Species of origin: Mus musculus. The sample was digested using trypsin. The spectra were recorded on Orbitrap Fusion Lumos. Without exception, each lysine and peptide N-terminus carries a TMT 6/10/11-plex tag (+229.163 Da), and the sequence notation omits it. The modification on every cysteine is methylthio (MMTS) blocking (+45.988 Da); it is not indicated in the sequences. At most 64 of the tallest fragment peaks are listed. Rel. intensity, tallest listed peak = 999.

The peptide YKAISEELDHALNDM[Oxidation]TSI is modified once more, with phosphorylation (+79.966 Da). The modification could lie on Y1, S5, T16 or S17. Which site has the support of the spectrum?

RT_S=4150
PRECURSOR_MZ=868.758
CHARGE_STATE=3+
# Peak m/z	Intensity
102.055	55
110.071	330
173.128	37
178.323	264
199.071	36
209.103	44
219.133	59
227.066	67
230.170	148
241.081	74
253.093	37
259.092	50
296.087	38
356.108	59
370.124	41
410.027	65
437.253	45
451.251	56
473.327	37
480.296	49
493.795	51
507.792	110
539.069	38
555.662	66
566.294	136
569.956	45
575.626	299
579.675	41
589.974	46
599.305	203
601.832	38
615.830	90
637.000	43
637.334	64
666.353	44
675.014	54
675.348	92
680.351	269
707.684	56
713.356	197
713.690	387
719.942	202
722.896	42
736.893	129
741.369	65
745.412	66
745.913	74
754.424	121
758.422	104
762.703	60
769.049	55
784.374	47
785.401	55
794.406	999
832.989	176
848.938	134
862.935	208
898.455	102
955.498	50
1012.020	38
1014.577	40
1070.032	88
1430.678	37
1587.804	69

Site assignment: Y1 (Y[Phospho]KAISEELDHALNDM[Oxidation]TSI). Supporting ion data: b3++ at 451.251, b4++ at 507.792 and b4 at 1014.577. Fit: Y1, not S5. b7++ at 680.351, b9++ at 794.406 and b10++ at 862.935 can be explained by Y1 but not by T16. Fits Y1, not S17: b7++ at 680.351, b9++ at 794.406 and b10++ at 862.935.

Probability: 99%
Peak identities: 102.055: immonium E | 110.071: immonium H | 219.133: y2 | 230.170: tag ion | 451.251: b3++ | 507.792: b4++ | 615.830: b6++ | 680.351: b7++ | 736.893: b8++ | 785.401: b9-H2O++ | 794.406: b9++ | 862.935: b10++ | 898.455: b11++ | 1012.020: b13++ | 1014.577: b4 | 1587.804: b9